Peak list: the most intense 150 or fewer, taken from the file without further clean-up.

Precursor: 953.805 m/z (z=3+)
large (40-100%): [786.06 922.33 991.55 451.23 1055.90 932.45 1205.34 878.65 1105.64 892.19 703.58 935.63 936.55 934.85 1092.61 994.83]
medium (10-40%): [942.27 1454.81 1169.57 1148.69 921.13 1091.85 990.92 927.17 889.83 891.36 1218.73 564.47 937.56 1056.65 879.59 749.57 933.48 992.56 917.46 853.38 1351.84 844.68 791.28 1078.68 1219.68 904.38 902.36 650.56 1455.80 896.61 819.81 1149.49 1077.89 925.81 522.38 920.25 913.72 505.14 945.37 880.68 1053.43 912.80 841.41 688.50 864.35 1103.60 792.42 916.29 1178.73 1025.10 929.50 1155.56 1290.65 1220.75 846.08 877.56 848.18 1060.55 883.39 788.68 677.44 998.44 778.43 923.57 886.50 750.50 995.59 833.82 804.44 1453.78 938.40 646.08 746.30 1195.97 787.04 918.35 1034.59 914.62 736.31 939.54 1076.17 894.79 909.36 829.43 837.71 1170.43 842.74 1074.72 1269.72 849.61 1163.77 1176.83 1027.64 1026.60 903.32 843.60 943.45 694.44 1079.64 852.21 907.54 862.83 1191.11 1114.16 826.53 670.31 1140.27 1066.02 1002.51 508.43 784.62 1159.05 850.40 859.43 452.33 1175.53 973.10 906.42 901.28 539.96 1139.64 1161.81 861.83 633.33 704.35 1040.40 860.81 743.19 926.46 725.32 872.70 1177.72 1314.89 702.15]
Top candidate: (tmtpro)-YGEHEASPDN(deam)GQNEFSDIIK(tmtpro) [fairly confident]
Formula: C112[13C]14H189N27[15N]4O44 | Share of listed intensity explained: 24% | Cleavages seen: 15 of 19
Matched peaks:
  451.23 y1
  452.33 y1 13C
  564.47 y2
  677.44 y3
  703.58 b10++
  791.28 b4
  891.36 y13++
  917.46 b14++
  934.85 y14++
  990.92 b15++
  991.55 b6
  992.56 b6 13C
  1026.60 y6
  1034.59 b16++
  1078.68 b7
  1079.64 b7 13C
  1091.85 b17++
  1103.60 y17++
  1148.69 b18++
  1155.56 y7
  1175.53 b8
  1205.34 b19++
  1269.72 y8
  1290.65 b9
  1454.81 y10
  1455.80 y10 13C

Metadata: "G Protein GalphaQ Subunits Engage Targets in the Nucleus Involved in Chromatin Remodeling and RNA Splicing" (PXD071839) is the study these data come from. Organism(s): Homo sapiens. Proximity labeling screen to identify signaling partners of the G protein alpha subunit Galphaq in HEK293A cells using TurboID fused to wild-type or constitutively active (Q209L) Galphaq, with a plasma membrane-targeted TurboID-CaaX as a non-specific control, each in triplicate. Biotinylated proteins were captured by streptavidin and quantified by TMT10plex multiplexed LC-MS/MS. Recorded for this sample: strain: HEK293A; material: cells; extract: streptavidin pulldown of biotinylated proteins; multiplexed conditions: Galphaq(Q209L)-TurboID, Galphaq(wild type)-TurboID, TurboID-CaaX control. Protease for the digest: trypsin. Tandem mass spectra were obtained on Orbitrap Fusion by means of CID fragmentation. Expect fragment mass errors of up to 0.5 m/z.